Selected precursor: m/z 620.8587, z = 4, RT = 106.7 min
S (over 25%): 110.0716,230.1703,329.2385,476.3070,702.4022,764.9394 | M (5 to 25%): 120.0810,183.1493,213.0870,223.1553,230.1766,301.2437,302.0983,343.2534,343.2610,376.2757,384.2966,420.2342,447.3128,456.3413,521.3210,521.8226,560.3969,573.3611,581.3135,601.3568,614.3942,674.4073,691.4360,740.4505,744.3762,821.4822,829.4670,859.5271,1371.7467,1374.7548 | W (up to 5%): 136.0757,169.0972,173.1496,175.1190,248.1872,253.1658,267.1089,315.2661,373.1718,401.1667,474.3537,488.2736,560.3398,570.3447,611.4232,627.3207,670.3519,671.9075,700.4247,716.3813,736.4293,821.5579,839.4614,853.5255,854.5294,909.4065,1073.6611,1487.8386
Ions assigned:
110.0716,immonium H
120.0810,immonium F
169.0972,int. PA
230.1703,cleaved tag
267.1089,int. EH
301.2437,a1
302.0983,int. GED
329.2385,b1
376.2757,y1
401.1667,int. GEDV
420.2342,b5^2+
447.3128,y2
476.3070,b2
560.3969,y3
573.3611,b3
614.3942,y9^2+
627.3207,b9^2+
671.9075,y10^2+
674.4073,y4-NH3
691.4360,y4
702.4022,b4
736.4293,y11^2+
764.9394,y12^2+
821.4822,y13^2+
839.4614,b5
859.5271,y6
Sequence: [+229.1629]-VFPEHIGEDVLRPAMLAK[+229.1629]
Estimated probability: 99%
Modifications: a TMT 6/10/11-plex tag on the N-terminus and a TMT 6/10/11-plex tag on K18
Molecular formula: C108[13C]8H188N26[15N]2O29S
Error: +1.2 ppm
Bonds covered: 14 of 17
From protein: KIF-binding protein (KIFBP, Q96EK5)
Position in protein: 530-547
Species: Homo sapiens

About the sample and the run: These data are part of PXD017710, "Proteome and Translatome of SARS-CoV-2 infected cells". Organism(s): Homo sapiens. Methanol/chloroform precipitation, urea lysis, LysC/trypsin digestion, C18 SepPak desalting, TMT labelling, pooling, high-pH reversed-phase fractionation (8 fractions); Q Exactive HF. Sample details: run type: fraction series; material: cells; fraction: 6. Proteins were proteolysed with trypsin. Acquisition details: instrument Q Exactive HF, fragmentation HCD.